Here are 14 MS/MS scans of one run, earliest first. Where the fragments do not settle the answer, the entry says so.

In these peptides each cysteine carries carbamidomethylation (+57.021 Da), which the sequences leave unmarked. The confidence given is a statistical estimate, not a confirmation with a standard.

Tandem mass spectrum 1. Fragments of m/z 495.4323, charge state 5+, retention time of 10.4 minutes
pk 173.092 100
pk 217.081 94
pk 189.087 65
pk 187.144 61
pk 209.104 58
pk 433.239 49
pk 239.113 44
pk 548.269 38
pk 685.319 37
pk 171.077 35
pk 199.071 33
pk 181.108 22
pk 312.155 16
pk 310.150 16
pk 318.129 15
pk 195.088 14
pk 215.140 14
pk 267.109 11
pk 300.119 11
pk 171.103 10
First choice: ATDTLTHATAHAHEHGHHDAGGTK
How sure: 0.60
Runners-up: something unlisted (confidence 0.40)
Precursor neutral mass: 2472.125 Da
Peak annotations: {"433.239": "y5", "548.269": "y6", "685.319": "y7", "173.092": "b2", "300.119": "internal TDT-H2O", "310.150": "internal THA", "318.129": "internal TDT"}

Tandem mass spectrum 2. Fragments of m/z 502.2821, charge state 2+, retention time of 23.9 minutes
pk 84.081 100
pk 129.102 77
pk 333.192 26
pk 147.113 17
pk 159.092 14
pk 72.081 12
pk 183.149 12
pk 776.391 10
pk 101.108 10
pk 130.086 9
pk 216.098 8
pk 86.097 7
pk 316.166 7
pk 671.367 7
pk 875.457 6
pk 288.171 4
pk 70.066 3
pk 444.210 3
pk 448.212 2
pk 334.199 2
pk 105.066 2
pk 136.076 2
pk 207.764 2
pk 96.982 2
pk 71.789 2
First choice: KVSQLDWK
How sure: 0.99
Runners-up: none
Formula: C46H74N12O13
Monoisotopic mass: 1002.5498 Da
Precursor neutral mass: 1002.550 Da
Residues whose order the peaks leave open: S3-L5
Peak annotations: {"147.113": "y1", "333.192": "y2", "448.212": "y3", "776.391": "y6", "875.457": "y7", "671.367": "b6", "129.102": "y1-H2O", "130.086": "y1-NH3", "316.166": "y2-NH3", "101.108": "a1", "444.210": "internal SQLD", "72.081": "immonium V", "84.081": "immonium K-NH3", "86.097": "immonium L/I", "159.092": "immonium W"}

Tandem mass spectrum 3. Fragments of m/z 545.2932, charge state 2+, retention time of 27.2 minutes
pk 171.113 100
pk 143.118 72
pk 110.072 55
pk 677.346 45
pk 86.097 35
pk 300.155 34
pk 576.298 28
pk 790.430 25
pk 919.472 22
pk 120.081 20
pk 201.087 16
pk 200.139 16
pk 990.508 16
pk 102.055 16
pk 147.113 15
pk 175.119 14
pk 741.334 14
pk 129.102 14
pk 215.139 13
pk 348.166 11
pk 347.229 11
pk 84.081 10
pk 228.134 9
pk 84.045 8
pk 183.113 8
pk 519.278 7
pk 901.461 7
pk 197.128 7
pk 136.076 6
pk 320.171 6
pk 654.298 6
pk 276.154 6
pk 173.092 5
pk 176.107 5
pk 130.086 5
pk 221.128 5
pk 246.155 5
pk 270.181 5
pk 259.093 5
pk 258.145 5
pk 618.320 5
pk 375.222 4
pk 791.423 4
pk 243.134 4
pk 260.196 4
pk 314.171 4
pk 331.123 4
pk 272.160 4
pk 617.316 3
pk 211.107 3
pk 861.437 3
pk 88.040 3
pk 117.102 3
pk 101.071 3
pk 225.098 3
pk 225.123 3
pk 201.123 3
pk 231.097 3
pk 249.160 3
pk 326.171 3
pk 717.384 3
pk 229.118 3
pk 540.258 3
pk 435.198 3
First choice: VAELTGGDSLK
How sure: 0.99
Runners-up: none
Formula: C46H80N12O18
Monoisotopic mass: 1088.5714 Da
Precursor neutral mass: 1088.572 Da
Residues whose order the peaks leave open: G7-D8
Peak annotations: {"147.113": "y1", "260.196": "y2", "347.229": "y3", "519.278": "y5", "576.298": "y6", "677.346": "y7", "790.430": "y8", "919.472": "y9", "990.508": "y10", "171.113": "b2", "300.155": "b3", "129.102": "y1-H2O", "130.086": "y1-NH3", "901.461": "y9-H2O", "143.118": "a2", "272.160": "a3", "173.092": "internal AE-CO", "183.113": "internal SL-H2O", "197.128": "internal LT-H2O", "201.087": "internal AE", "201.123": "internal SL", "215.139": "internal LT", "225.123": "internal EL-H2O", "243.134": "internal EL", "314.171": "internal AEL", "331.123": "internal TGGD", "84.045": "immonium E-H2O", "84.081": "immonium K-NH3", "86.097": "immonium L/I", "88.040": "immonium D", "102.055": "immonium E"}

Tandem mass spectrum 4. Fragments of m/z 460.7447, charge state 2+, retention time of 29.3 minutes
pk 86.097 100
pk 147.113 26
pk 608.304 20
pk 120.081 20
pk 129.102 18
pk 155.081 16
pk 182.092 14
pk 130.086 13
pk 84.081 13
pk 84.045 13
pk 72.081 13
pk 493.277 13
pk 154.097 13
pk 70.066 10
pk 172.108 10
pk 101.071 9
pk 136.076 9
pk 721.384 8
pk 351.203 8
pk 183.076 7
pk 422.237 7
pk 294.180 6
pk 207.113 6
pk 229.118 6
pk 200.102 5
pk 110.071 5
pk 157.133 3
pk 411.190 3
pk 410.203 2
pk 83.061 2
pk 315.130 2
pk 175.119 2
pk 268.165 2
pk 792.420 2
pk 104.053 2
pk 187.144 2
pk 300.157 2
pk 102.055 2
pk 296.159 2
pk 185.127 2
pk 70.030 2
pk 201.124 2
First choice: QALDAAGFK
How sure: 0.99
Runners-up: none
Formula: C41H65N11O13
Monoisotopic mass: 919.4763 Da
Precursor neutral mass: 919.475 Da
Residues whose order the peaks leave open: none
Peak annotations: {"147.113": "y1", "294.180": "y2", "351.203": "y3", "422.237": "y4", "493.277": "y5", "608.304": "y6", "721.384": "y7", "792.420": "y8", "200.102": "b2", "129.102": "y1-H2O", "130.086": "y1-NH3", "182.092": "b2-H2O", "183.076": "b2-NH3", "296.159": "b3-NH3", "410.203": "b4-H2O", "411.190": "b4-NH3", "101.071": "a1", "172.108": "a2", "157.133": "internal AL-CO", "185.127": "internal AL", "201.124": "internal LD-CO", "229.118": "internal LD", "300.157": "internal ALD", "315.130": "internal DAAG", "84.045": "immonium Q-NH3", "84.081": "immonium K-NH3", "86.097": "immonium L/I", "120.081": "immonium F"}

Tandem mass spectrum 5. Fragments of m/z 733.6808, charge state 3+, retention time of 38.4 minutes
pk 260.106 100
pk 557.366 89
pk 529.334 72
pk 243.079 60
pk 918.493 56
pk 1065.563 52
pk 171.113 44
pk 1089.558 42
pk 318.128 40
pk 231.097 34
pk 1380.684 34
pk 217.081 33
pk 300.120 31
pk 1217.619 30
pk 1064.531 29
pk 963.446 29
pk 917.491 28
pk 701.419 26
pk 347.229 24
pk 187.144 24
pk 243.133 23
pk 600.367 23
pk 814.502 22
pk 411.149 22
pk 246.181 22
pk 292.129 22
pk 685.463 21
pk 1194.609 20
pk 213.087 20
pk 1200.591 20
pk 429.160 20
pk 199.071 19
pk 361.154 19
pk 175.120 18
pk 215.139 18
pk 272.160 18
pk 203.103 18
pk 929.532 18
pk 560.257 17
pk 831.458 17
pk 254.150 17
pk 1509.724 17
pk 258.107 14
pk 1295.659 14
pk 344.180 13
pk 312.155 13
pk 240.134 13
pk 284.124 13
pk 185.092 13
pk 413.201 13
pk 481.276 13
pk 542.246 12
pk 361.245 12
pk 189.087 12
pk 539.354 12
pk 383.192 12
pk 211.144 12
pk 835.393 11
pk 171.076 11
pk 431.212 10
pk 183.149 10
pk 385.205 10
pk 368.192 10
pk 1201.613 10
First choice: MQTDTLEYQCDEKPLTVK
How sure: 0.99
Runners-up: none
Formula: C93H151N23O34S2
Monoisotopic mass: 2198.0235 Da
Precursor neutral mass: 2198.021 Da
Residues whose order the peaks leave open: M1-Q2, D4-L6, P14-L15, V17-K18
Peak annotations: {"246.181": "y2", "347.229": "y3", "557.366": "y5", "685.463": "y6", "814.502": "y7", "929.532": "y8", "1089.558": "y9", "1217.619": "y10", "1380.684": "y11", "1509.724": "y12", "260.106": "b2", "361.154": "b3", "539.354": "y5-H2O", "1200.591": "y10-NH3", "243.079": "b2-NH3", "300.120": "internal TDT-H2O", "318.128": "internal TDT", "344.180": "internal TLE", "431.212": "internal TDTL"}

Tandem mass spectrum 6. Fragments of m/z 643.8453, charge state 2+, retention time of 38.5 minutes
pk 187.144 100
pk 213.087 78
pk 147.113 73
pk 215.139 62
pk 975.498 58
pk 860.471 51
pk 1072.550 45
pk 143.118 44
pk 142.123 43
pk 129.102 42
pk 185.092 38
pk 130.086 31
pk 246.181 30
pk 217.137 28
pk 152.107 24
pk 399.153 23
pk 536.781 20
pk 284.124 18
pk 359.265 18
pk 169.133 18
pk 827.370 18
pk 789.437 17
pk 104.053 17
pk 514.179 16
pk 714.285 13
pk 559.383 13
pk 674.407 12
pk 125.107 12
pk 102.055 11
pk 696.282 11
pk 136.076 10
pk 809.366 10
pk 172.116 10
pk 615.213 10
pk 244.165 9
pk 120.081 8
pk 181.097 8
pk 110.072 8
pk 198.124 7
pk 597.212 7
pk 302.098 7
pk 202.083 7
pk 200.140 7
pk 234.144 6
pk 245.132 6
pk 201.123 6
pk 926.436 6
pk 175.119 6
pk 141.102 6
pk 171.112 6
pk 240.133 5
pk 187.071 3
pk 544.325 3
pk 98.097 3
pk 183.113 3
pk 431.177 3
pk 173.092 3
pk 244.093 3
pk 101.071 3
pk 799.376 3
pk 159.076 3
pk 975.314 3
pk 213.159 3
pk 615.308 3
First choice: LTPDADDTVLVK
How sure: 0.99
Runners-up: none
Formula: C56H95N13O21
Monoisotopic mass: 1285.6765 Da
Precursor neutral mass: 1285.676 Da
Residues whose order the peaks leave open: L1-T2, T8-V9
Peak annotations: {"147.113": "y1", "246.181": "y2", "359.265": "y3", "559.383": "y5", "674.407": "y6", "789.437": "y7", "860.471": "y8", "975.498": "y9", "1072.550": "y10", "536.781": "y10²⁺", "215.139": "b2", "129.102": "y1-H2O", "130.086": "y1-NH3", "187.144": "a2", "159.076": "internal DA-CO", "183.113": "internal TV-H2O", "185.092": "internal PD-CO", "187.071": "internal DA", "201.123": "internal TV", "213.087": "internal PD", "213.159": "internal VL", "284.124": "internal PDA", "302.098": "internal DAD", "399.153": "internal PDAD", "431.177": "internal DDTV", "514.179": "internal PDADD"}

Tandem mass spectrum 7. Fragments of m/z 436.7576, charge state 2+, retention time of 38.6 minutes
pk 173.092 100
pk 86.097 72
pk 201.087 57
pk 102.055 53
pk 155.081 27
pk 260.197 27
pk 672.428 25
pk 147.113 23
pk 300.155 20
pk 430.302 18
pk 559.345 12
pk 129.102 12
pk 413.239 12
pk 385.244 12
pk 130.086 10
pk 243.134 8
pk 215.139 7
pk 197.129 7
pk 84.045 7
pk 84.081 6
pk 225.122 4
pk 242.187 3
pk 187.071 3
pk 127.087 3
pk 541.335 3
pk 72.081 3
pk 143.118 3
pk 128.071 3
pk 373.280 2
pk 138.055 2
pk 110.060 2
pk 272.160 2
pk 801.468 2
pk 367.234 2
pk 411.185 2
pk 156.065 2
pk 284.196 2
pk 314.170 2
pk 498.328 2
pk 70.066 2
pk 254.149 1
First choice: AELEGIIK
How sure: 0.99
Runners-up: none
Formula: C39H69N9O13
Monoisotopic mass: 871.5015 Da
Precursor neutral mass: 871.501 Da
Residues whose order the peaks leave open: none
Peak annotations: {"147.113": "y1", "260.197": "y2", "373.280": "y3", "430.302": "y4", "559.345": "y5", "672.428": "y6", "801.468": "y7", "201.087": "b2", "314.170": "b3", "129.102": "y1-H2O", "130.086": "y1-NH3", "242.187": "y2-H2O", "541.335": "y5-H2O", "173.092": "a2", "187.071": "internal EG", "215.139": "internal EL-CO", "225.122": "internal EL-H2O", "243.134": "internal EL", "284.196": "internal GII", "300.155": "internal LEG", "413.239": "internal LEGI", "84.045": "immonium E-H2O", "84.081": "immonium K-NH3", "86.097": "immonium L/I", "102.055": "immonium E"}

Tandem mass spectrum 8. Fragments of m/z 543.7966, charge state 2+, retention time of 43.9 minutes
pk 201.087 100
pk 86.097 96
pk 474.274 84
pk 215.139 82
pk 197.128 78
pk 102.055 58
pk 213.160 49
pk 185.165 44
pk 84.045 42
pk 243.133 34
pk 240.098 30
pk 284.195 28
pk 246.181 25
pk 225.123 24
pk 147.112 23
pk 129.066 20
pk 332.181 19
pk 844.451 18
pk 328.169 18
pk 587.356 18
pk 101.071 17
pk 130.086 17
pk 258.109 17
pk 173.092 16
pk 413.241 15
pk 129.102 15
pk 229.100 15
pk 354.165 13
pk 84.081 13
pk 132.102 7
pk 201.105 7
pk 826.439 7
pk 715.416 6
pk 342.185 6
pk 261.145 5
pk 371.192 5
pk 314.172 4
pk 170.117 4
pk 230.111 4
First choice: EIEQLPMVK
How sure: 0.99
Runners-up: none
Formula: C48H83N11O15S
Monoisotopic mass: 1085.5791 Da
Precursor neutral mass: 1085.579 Da
Residues whose order the peaks leave open: E1-I2, P6-M7
Peak annotations: {"147.112": "y1", "246.181": "y2", "474.274": "y4", "587.356": "y5", "715.416": "y6", "844.451": "y7", "243.133": "b2", "129.102": "y1-H2O", "130.086": "y1-NH3", "826.439": "y7-H2O", "225.123": "b2-H2O", "354.165": "b3-H2O", "102.055": "a1", "215.139": "a2", "201.105": "internal PM-CO", "229.100": "internal PM", "230.111": "internal EQ-CO", "240.098": "internal EQ-H2O", "258.109": "internal EQ", "328.169": "internal PMV", "342.185": "internal LPM", "371.192": "internal IEQ", "84.045": "immonium E-H2O", "84.081": "immonium K-NH3", "86.097": "immonium L/I", "101.071": "immonium Q"}

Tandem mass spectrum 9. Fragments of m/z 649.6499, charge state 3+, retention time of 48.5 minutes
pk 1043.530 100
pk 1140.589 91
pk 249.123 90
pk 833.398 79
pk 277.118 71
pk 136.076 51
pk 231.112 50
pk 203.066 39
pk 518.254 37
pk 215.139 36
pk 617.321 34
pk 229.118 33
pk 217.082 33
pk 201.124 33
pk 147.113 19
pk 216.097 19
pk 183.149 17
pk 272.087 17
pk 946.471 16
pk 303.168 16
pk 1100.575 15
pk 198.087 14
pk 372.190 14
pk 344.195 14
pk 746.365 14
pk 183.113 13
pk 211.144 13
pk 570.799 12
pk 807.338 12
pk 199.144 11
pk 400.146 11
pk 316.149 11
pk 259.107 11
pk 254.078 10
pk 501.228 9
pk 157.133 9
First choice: EFIDSSQPPLSEVNQEK
How sure: 0.99
Runners-up: none
Formula: C84H131N21O32
Monoisotopic mass: 1945.9269 Da
Precursor neutral mass: 1945.928 Da
Residues whose order the peaks leave open: E1-F2, I3-Q7, N14-E16
Peak annotations: {"147.113": "y1", "518.254": "y4", "617.321": "y5", "746.365": "y6", "833.398": "y7", "946.471": "y8", "1043.530": "y9", "1140.589": "y10", "570.799": "y10²⁺", "277.118": "b2", "807.338": "b7", "501.228": "y4-NH3", "259.107": "b2-H2O", "372.190": "b3-H2O", "249.123": "a2", "183.113": "internal LS-H2O", "183.149": "internal PL-CO", "198.087": "internal SQ-H2O", "201.124": "internal LS", "203.066": "internal DS", "211.144": "internal PL", "216.097": "internal SQ", "217.082": "internal SE", "229.118": "internal ID", "316.149": "internal IDS"}

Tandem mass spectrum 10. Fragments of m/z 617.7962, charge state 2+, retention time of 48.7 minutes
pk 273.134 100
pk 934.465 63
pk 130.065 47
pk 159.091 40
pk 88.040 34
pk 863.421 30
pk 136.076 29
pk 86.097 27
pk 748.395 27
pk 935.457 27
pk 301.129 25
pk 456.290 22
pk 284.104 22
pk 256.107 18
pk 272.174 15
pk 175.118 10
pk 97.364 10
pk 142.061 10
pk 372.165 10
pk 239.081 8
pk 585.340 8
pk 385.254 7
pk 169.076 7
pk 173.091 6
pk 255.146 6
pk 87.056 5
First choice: NWADYEALPR
How sure: 0.99
Runners-up: none
Formula: C56H79N15O17
Monoisotopic mass: 1233.5778 Da
Precursor neutral mass: 1233.578 Da
Residues whose order the peaks leave open: N1-W2, Y5-E6
Peak annotations: {"175.118": "y1", "272.174": "y2", "385.254": "y3", "456.290": "y4", "748.395": "y6", "863.421": "y7", "934.465": "y8", "301.129": "b2", "372.165": "b3", "255.146": "y2-NH3", "284.104": "b2-NH3", "87.056": "a1", "273.134": "a2", "86.097": "immonium L/I", "88.040": "immonium D", "136.076": "immonium Y", "159.091": "immonium W"}

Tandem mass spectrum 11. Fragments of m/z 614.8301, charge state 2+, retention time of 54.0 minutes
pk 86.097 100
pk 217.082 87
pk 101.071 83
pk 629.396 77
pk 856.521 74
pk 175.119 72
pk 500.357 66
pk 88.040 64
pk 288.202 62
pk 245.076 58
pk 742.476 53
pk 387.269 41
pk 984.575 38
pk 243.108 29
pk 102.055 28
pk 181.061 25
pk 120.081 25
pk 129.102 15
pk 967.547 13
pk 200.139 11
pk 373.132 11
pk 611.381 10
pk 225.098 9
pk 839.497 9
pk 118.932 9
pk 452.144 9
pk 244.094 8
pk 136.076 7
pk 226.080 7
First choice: DEQNLELVLR
How sure: 0.99
Runners-up: none
Formula: C52H89N15O19
Monoisotopic mass: 1227.6459 Da
Precursor neutral mass: 1227.646 Da
Residues whose order the peaks leave open: D1-E2
Peak annotations: {"175.119": "y1", "288.202": "y2", "387.269": "y3", "500.357": "y4", "629.396": "y5", "742.476": "y6", "856.521": "y7", "984.575": "y8", "245.076": "b2", "373.132": "b3", "611.381": "y5-H2O", "839.497": "y7-NH3", "967.547": "y8-NH3", "88.040": "a1", "217.082": "a2", "243.108": "internal QN", "86.097": "immonium L/I", "101.071": "immonium Q", "102.055": "immonium E"}

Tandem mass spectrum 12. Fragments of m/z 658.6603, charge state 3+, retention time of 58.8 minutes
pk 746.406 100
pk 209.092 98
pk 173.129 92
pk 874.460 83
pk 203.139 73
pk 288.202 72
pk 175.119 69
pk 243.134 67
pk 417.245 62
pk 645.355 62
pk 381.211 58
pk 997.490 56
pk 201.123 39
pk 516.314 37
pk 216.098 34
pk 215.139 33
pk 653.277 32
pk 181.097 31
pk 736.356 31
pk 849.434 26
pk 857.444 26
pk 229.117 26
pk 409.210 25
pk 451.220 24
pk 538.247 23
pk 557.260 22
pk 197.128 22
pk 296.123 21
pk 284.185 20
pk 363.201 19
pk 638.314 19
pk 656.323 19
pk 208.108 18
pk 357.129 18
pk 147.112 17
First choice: EPSLEDLTSQQTEVELR
How sure: 0.90
Runners-up: none
Formula: C82H136N22O34
Monoisotopic mass: 1972.9589 Da
Precursor neutral mass: 1972.959 Da
Residues whose order the peaks leave open: E1-Q10
Peak annotations: {"175.119": "y1", "288.202": "y2", "417.245": "y3", "516.314": "y4", "645.355": "y5", "746.406": "y6", "874.460": "y7", "857.444": "y7-NH3", "209.092": "b2-H2O", "296.123": "b3-H2O", "409.210": "b4-H2O", "538.247": "b5-H2O", "653.277": "b6-H2O", "173.129": "internal SL-CO", "197.128": "internal LT-H2O", "201.123": "internal SL", "215.139": "internal LT", "216.098": "internal SQ", "229.117": "internal DL", "243.134": "internal LE"}

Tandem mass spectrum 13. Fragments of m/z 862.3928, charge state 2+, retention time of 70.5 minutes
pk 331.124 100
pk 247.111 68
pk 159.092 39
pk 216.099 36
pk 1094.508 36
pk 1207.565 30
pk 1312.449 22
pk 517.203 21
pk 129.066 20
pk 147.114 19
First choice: TNDWLDFDQLAEEK
How sure: 0.90
Runners-up: none
Formula: C76H110N18O28
Monoisotopic mass: 1722.7737 Da
Precursor neutral mass: 1722.771 Da
Residues whose order the peaks leave open: T1-N2, D6-E13
Peak annotations: {"147.114": "y1", "1094.508": "y9", "1207.565": "y10", "216.099": "b2", "331.124": "b3", "517.203": "b4", "159.092": "immonium W"}

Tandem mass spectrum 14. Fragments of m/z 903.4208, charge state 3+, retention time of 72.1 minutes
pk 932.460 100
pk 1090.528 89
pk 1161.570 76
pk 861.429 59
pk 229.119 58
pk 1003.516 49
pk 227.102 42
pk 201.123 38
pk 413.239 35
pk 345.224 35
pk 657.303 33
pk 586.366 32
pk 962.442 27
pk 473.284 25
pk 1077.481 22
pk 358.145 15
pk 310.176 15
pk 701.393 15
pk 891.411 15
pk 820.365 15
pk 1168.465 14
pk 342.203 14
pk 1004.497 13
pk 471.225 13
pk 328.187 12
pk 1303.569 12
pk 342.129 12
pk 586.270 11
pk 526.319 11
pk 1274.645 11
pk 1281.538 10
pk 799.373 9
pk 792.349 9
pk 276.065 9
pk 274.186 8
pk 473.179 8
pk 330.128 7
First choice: EVVEEAYAADPEMIASAACDIQAVR
How sure: 0.99
Runners-up: none
Formula: C114H182N30O42S2
Monoisotopic mass: 2707.2469 Da
Precursor neutral mass: 2707.241 Da
Residues whose order the peaks leave open: E1-V2, P11-E12, V24-R25
Peak annotations: {"274.186": "y2", "345.224": "y3", "473.284": "y4", "586.366": "y5", "701.393": "y6", "861.429": "y7", "932.460": "y8", "1003.516": "y9", "1090.528": "y10", "1161.570": "y11", "1274.645": "y12", "229.119": "b2", "328.187": "b3", "586.270": "b5", "657.303": "b6", "820.365": "b7", "891.411": "b8", "962.442": "b9", "1077.481": "b10", "1303.569": "b12", "310.176": "b3-H2O", "201.123": "a2", "227.102": "internal PE", "276.065": "internal CD", "330.128": "internal EEA", "342.129": "internal DPE", "358.145": "internal PEM", "471.225": "internal PEMI"}

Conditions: Sample: Escherichia coli. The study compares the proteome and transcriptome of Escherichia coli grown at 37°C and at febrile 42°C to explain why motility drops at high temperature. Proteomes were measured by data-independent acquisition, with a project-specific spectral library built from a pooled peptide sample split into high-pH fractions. SLS lysis with heat and sonication, reduction, alkylation, trypsin digestion, C18 cleanup; pooled peptides split into 6 high-pH fractions for library; nanoLC C18 on Q Exactive Plus, DDA top10 for library, DIA 19 windows for samples. Recorded for this sample: run type: fraction series; material: cells; pool: peptides of all growth temperatures (37°C and 42°C); extract: high pH reversed-phase peptide fraction. The digesting enzyme was trypsin.